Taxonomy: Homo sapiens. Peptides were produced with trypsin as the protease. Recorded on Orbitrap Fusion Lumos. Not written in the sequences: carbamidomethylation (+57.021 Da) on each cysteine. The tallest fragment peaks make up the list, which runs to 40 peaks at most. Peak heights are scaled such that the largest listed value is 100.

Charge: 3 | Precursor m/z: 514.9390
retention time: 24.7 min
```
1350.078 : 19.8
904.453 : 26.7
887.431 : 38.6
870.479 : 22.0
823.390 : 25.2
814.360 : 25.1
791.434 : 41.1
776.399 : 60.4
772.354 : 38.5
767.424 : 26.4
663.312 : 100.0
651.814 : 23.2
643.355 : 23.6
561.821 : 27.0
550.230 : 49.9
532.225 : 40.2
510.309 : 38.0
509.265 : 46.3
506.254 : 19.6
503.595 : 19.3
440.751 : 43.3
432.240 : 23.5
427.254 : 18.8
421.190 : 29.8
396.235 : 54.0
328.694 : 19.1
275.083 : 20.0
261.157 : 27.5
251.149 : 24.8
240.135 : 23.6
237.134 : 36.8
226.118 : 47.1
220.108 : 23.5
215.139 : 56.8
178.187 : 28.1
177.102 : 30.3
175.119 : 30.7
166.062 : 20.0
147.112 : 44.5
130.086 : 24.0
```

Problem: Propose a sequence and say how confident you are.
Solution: {"RKPQEQLLECNK": "very high, 99%"}

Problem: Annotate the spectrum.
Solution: 130.086 = y1-17 | 147.112 = y1 | 226.118 = int PQ | 261.157 = y2 | 275.083 = int CN | 421.190 = y3 | 432.240 = b7-17^2 | 440.751 = b7^2 | 509.265 = precursor-17^3 | 510.309 = b4 | 532.225 = y4-18 | 550.230 = y4 | 561.821 = b9^2 | 663.312 = y5 | 767.424 = b6 | 776.399 = y6 | 887.431 = y7-17 | 904.453 = y7

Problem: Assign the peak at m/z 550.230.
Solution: Ion y4 is the peak at m/z 550.230: the last 4 residues (ECNK), charge 1+.